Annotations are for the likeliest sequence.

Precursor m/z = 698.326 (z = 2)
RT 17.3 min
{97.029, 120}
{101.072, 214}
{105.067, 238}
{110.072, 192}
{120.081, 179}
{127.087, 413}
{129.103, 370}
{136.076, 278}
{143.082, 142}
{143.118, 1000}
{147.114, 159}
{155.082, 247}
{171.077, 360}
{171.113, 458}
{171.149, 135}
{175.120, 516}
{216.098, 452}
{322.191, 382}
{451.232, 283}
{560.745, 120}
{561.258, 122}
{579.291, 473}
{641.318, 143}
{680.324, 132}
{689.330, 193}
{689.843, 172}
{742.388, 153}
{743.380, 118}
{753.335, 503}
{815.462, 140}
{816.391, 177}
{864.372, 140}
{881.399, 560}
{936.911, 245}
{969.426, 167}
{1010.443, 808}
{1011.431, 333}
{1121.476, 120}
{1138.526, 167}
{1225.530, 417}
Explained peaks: y(1)+ at 175.120; y(2)+ at 322.191; y(3)+ at 451.232; y(5)+ at 753.335; y(6)+ at 881.399; y(7)+ at 1010.443; y(9)+ at 1225.530; b(2)+ at 171.113; y(6)-NH3+ at 864.372; y(8)-NH3+ at 1121.476; y(8)-H2O++ at 560.745; a(2)+ at 143.118; int. SQ at 216.098; Q immonium at 101.072; F immonium at 120.081
Top candidate: GISQEQM[Carbamidomethyl]NEFR
Probability: 0.55
Other possibilities: GISQEQMNE[Carbamidomethyl]FR, 0.15; another sequence or form, 0.30
Same sequence; the site is what is uncertain.
Neutral mass: 1394.637 Da

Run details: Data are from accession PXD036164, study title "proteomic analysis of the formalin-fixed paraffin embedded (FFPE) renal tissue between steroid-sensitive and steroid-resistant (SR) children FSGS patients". In terms of species, the sample is from Homo sapiens. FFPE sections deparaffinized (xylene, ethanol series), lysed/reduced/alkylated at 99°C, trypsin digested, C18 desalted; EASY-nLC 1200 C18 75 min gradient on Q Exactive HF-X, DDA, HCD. Sample conditions: material: kidney biopsy, formalin-fixed paraffin-embedded; clinical group: focal segmental glomerulosclerosis (children). Protease used: trypsin. These are HCD spectra.